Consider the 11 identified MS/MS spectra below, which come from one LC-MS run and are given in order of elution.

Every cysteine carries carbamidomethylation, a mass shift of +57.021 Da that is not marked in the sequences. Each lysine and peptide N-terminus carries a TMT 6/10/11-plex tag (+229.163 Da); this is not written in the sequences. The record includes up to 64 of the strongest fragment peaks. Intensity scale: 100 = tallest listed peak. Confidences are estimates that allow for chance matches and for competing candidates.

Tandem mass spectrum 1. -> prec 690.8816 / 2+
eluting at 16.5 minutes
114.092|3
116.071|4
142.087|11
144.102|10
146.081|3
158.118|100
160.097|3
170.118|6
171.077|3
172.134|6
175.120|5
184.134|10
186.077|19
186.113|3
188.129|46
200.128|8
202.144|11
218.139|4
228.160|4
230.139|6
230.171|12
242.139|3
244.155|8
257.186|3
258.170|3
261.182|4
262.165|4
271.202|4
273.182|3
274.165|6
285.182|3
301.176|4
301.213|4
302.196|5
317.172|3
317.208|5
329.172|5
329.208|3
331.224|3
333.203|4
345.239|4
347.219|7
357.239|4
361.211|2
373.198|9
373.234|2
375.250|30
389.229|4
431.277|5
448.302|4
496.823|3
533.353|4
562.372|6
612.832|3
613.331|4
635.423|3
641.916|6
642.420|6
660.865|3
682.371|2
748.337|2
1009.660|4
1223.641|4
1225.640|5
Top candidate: MEEETKR, probability 90%
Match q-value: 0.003 | Species: Mus musculus | Order taken from the database: T5-K6
Annotation: y1 at 175.120; b1 at 361.211; b4 at 748.337; precursor-NH3^2+ at 682.371; whole tag at 230.171

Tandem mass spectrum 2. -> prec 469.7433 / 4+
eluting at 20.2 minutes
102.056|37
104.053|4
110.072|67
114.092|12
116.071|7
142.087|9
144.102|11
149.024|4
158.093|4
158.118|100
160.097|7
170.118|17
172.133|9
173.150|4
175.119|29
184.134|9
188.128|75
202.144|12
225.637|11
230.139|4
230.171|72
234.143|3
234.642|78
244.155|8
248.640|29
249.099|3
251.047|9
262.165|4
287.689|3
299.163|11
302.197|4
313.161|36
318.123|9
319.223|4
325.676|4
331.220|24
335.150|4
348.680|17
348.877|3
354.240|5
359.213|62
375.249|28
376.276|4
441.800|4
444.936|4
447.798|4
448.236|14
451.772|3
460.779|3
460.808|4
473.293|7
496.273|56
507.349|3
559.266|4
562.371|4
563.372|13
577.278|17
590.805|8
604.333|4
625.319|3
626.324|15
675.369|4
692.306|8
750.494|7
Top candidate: EHEAMKDELCR, probability 99%
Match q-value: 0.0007 | Species: Mus musculus | Order taken from the database: M5-K6
Annotation: y1 at 175.119; y2 at 335.150; y3 at 448.236; y4 at 577.278; y5 at 692.306; y7^2+ at 590.805; y8^2+ at 626.324; b1 at 359.213; b2 at 496.273; b2^2+ at 248.640; b3 at 625.319; b3^2+ at 313.161; b4^2+ at 348.680; y1-NH3 at 158.093; y2-NH3 at 318.123; y4-H2O at 559.266; a1 at 331.220; int(MKD) at 604.333; int(AMKD) at 675.369; imm E at 102.056; imm M at 104.053; imm H at 110.072; whole tag at 230.171

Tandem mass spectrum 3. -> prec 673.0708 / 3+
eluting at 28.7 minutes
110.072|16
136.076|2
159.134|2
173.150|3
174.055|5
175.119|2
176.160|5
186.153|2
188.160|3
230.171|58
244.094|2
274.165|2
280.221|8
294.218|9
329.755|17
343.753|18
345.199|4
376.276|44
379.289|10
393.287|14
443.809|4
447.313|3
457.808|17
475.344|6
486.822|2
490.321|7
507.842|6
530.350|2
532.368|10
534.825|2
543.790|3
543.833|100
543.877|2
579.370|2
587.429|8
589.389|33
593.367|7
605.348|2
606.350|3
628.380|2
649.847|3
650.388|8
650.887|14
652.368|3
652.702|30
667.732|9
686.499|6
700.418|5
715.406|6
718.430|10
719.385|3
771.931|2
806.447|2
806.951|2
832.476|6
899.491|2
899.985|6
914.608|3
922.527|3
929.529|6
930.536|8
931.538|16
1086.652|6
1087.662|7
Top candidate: KVVEGDVNEGGVK, probability 99%
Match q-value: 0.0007 | Species: Mus musculus | Order taken from the database: G5-D6
Annotation: y1 at 376.276; y2 at 475.344; y3 at 532.368; y4 at 589.389; y5 at 718.430; y6 at 832.476; y7 at 931.538; b1 at 587.429; b1^2+ at 294.218; b2 at 686.499; b2^2+ at 343.753; b3^2+ at 393.287; b4 at 914.608; b4^2+ at 457.808; b6 at 1086.652; b6^2+ at 543.833; b7^2+ at 593.367; b8^2+ at 650.388; b11^2+ at 771.931; y5-H2O at 700.418; y9-NH3^2+ at 543.790; b6-H2O^2+ at 534.825; int(NE) at 244.094; whole tag at 230.171; b6 isotope at 1087.662

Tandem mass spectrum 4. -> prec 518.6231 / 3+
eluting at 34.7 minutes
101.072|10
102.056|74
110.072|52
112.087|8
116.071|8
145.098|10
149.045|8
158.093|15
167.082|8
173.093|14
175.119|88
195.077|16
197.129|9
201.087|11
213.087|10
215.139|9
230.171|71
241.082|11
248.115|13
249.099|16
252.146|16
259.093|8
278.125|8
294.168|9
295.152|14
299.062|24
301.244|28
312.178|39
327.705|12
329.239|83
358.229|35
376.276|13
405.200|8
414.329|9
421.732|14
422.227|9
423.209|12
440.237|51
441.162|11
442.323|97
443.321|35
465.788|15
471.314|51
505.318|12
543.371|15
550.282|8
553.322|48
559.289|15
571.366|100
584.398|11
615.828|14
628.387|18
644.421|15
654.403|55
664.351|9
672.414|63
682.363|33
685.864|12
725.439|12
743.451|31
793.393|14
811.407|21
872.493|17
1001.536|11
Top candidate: VLETAEEIQHR, probability 99%
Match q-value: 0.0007 | Species: Mus musculus | Order taken from the database: none
Annotation: y1 at 175.119; y2 at 312.178; y3 at 440.237; y4 at 553.322; y5 at 682.363; y6 at 811.407; b1 at 329.239; b2 at 442.323; b3 at 571.366; b4 at 672.414; b5 at 743.451; b6 at 872.493; b7 at 1001.536; y1-NH3 at 158.093; y2-H2O at 294.168; y2-NH3 at 295.152; y3-H2O at 422.227; y3-NH3 at 423.209; y5-H2O at 664.351; y6-H2O at 793.393; b4-H2O at 654.403; b5-H2O at 725.439; a1 at 301.244; a2 at 414.329; a3 at 543.371; a4 at 644.421; int(TA-CO) at 145.098; int(TA) at 173.093; int(AE) at 201.087; int(EE-H2O) at 241.082; int(EE) at 259.093; imm Q at 101.072; imm E at 102.056; imm H at 110.072; imm R-NH3 at 112.087; whole tag at 230.171

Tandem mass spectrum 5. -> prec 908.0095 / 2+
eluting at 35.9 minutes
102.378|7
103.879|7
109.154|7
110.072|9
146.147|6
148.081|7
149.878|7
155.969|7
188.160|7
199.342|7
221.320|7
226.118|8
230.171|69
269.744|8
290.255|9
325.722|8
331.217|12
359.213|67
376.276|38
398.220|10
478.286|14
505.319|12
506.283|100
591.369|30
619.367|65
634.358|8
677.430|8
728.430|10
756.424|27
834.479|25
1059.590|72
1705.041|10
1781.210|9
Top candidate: EFIHPQSIEEK, probability 99%
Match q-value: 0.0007 | Species: Mus musculus | Order taken from the database: P5-Q6, S7-I8
Annotation: y1 at 376.276; y2 at 505.319; y3 at 634.358; y5 at 834.479; y7 at 1059.590; b1 at 359.213; b2 at 506.283; b3 at 619.367; b4 at 756.424; a1 at 331.217; a2 at 478.286; a3 at 591.369; a4 at 728.430; int(PQ) at 226.118; int(FIH) at 398.220; imm H at 110.072; whole tag at 230.171

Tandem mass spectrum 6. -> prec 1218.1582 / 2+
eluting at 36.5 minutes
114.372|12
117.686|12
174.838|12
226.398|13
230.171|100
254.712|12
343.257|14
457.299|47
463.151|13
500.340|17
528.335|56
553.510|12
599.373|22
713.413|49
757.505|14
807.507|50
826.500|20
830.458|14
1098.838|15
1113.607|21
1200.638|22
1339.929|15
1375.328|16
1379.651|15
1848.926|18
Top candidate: INAANIATDDERDKFAGR, probability 90%
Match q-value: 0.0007 | Species: Mus musculus | Order taken from the database: A7-D9, D10-D13, K14-R18
Annotation: y5 at 807.507; b1 at 343.257; b2 at 457.299; b3 at 528.335; b4 at 599.373; b5 at 713.413; b6 at 826.500; b9 at 1113.607; a3 at 500.340; whole tag at 230.171

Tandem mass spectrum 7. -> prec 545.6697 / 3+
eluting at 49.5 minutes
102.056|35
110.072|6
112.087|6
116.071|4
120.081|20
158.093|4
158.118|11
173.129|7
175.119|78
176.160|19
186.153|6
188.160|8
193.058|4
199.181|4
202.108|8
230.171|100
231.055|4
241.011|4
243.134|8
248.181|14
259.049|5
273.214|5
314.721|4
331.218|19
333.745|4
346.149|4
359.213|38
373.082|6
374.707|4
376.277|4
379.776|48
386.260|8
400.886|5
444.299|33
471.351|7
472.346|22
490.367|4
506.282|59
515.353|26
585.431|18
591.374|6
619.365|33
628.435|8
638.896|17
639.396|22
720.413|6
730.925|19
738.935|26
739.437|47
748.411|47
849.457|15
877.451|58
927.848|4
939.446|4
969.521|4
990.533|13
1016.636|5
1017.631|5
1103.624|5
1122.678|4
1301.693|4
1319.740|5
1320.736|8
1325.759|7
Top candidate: EFLEEIIKR, probability 99%
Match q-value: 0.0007 | Species: Mus musculus | Order taken from the database: none
Annotation: y1 at 175.119; y4^2+ at 379.776; y5^2+ at 444.299; y6 at 1016.636; y8^2+ at 638.896; b1 at 359.213; b2 at 506.282; b3 at 619.365; b4 at 748.411; b5 at 877.451; b6 at 990.533; b7 at 1103.624; y1-NH3 at 158.093; y2-NH3 at 515.353; y3-NH3 at 628.435; y3-NH3^2+ at 314.721; a1 at 331.218; a3 at 591.374; a4 at 720.413; a5 at 849.457; int(LE) at 243.134; int(IK) at 471.351; imm E at 102.056; imm R-NH3 at 112.087; imm F at 120.081; whole tag at 230.171; y8^2+ isotope at 639.396; y6 isotope at 1017.631

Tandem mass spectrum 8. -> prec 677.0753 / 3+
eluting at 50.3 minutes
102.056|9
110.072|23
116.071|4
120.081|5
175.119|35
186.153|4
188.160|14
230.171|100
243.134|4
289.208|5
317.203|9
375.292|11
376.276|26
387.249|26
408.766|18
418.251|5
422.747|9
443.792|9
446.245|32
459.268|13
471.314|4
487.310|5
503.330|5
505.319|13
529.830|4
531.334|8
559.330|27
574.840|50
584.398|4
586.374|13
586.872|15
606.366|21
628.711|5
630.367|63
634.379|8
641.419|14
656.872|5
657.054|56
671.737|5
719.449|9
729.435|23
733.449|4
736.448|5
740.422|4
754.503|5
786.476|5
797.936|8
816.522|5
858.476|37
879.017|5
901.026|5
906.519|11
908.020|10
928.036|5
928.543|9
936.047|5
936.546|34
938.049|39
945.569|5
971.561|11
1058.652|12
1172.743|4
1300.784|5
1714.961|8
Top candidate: SELAVEILEKGQVR, probability 99%
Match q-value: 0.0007 | Species: Mus musculus | Order taken from the database: G11-V13
Annotation: y1 at 175.119; y4 at 459.268; y5 at 816.522; y5^2+ at 408.766; y6 at 945.569; y7 at 1058.652; y7^2+ at 529.830; y8^2+ at 586.374; y9 at 1300.784; b1 at 317.203; b2 at 446.245; b3 at 559.330; b4 at 630.367; b5 at 729.435; b6 at 858.476; b7 at 971.561; y6-NH3 at 928.543; a1 at 289.208; a2 at 418.251; a3 at 531.334; imm E at 102.056; whole tag at 230.171; y8^2+ isotope at 586.872

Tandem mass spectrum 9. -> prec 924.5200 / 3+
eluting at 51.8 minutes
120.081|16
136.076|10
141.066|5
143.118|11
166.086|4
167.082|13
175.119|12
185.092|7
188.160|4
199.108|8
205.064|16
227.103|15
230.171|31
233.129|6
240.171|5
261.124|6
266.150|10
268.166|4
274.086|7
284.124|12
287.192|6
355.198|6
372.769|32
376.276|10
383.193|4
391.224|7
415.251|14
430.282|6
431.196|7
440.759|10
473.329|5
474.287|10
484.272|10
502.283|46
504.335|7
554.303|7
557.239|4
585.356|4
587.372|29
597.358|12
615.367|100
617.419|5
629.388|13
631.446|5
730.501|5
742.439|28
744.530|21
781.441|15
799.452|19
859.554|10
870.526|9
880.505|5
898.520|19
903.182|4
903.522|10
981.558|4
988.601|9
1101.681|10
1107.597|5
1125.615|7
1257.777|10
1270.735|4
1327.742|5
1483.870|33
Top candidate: GQSLPSVM[Oxidation]GSVPEGVLEDIKVR, probability 99%
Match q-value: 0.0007 | Species: Mus musculus | Order taken from the database: P5-S6, M8-V11, P12-E13, G14-V15, K20-V21
Annotation: y1 at 175.119; y3 at 631.446; y4 at 744.530; y4^2+ at 372.769; y5 at 859.554; y5^2+ at 430.282; y6 at 988.601; y7 at 1101.681; y9 at 1257.777; y9^2+ at 629.388; y11 at 1483.870; y11^2+ at 742.439; b1 at 287.192; b2 at 415.251; b3 at 502.283; b4 at 615.367; b6 at 799.452; b7 at 898.520; b3-H2O at 484.272; b4-H2O at 597.358; b6-H2O at 781.441; b7-H2O at 880.505; b8-CH4SO at 981.558; b10-CH4SO at 1125.615; a3 at 474.287; a4 at 587.372; a7 at 870.526; precursor-CH4SO^3+ at 903.182; int(PS-H2O) at 167.082; int(PS) at 185.092; int(PE-CO) at 199.108; int(M[Oxidation]G) at 205.064; int(PE) at 227.103; int(PEG) at 284.124; int(VPEG) at 383.193; int(PSVM[Oxidation]) at 431.196; whole tag at 230.171; precursor-CH4SO^3+ isotope at 903.522

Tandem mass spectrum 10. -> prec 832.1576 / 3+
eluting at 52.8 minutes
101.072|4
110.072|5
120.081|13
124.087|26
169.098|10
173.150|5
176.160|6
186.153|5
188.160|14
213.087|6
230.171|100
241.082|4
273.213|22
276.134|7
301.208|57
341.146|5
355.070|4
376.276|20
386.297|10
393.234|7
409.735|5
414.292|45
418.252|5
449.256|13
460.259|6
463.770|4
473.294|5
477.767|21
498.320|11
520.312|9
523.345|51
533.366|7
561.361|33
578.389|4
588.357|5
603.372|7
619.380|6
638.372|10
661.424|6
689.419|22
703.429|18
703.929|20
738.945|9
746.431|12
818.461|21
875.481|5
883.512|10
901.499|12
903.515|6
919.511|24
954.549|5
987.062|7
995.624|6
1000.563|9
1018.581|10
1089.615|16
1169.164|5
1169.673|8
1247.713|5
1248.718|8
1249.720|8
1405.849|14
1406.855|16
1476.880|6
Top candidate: ALFQETVAPAIEKDFK, probability 99%
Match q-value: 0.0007 | Species: Mus musculus | Order taken from the database: P9-A10, I11-E12
Annotation: y1 at 376.276; y2 at 523.345; y3 at 638.372; y4 at 995.624; y4^2+ at 498.320; y6^2+ at 619.380; y8 at 1405.849; y8^2+ at 703.429; y9 at 1476.880; y9^2+ at 738.945; b1 at 301.208; b2 at 414.292; b3 at 561.361; b4 at 689.419; b5 at 818.461; b6 at 919.511; b7 at 1018.581; b8 at 1089.615; b6-H2O at 901.499; b7-H2O at 1000.563; a1 at 273.213; a2 at 386.297; a3 at 533.366; a4 at 661.424; int(AP) at 169.098; int(FQ) at 276.134; int(KD) at 473.294; int(PAIEKD) at 883.512; imm Q at 101.072; imm F at 120.081; whole tag at 230.171; y8^2+ isotope at 703.929; y8 isotope at 1406.855

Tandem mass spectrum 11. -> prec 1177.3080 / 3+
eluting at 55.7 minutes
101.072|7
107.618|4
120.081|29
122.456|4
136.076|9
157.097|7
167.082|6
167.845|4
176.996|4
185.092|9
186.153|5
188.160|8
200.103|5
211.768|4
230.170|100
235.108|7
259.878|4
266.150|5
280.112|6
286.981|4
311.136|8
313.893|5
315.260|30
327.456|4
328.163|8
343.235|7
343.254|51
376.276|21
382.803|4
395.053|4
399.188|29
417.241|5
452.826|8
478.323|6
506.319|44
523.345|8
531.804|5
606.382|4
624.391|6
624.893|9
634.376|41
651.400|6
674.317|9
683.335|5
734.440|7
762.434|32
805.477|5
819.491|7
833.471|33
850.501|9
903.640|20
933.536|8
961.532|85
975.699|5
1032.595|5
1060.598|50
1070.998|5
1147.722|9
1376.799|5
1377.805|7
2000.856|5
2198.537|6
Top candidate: LYQQAQVPSVDFQCFLETNEGLKK, probability 90%
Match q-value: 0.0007 | Species: Mus musculus | Order taken from the database: P8-E17, T18-E20, G21-K23
Annotation: y1 at 376.276; y4 at 903.640; y7^2+ at 624.391; b1 at 343.254; b2 at 506.319; b3 at 634.376; b4 at 762.434; b5 at 833.471; b6 at 961.532; b7 at 1060.598; a1 at 315.260; a2 at 478.323; a3 at 606.382; a4 at 734.440; a5 at 805.477; a6 at 933.536; int(PS-CO) at 157.097; int(PS-H2O) at 167.082; int(PS) at 185.092; int(QA) at 200.103; int(QQA) at 328.163; int(PSVD) at 399.188; int(PSVDFQ) at 674.317; imm Q at 101.072; imm F at 120.081; imm Y at 136.076; whole tag at 230.170; y7^2+ isotope at 624.893

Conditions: In terms of species, the sample is from Mus musculus. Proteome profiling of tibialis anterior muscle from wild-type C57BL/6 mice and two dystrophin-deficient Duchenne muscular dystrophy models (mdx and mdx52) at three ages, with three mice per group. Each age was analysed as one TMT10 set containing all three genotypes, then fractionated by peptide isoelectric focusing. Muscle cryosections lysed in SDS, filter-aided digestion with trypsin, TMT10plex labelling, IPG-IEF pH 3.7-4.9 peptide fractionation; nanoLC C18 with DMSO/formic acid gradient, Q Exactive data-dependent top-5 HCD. Experimental condition: strain: C57BL/6 background; material: tibialis anterior muscle; health: mixed: healthy and Duchenne muscular dystrophy models; time: 80 weeks of age; multiplexed genotypes: wild type, mdx, mdx52 (3 mice each); fraction: IEF fraction 67. Enzyme used for proteolysis: trypsin. Fragmentation was carried out by HCD, with Q Exactive as the instrument.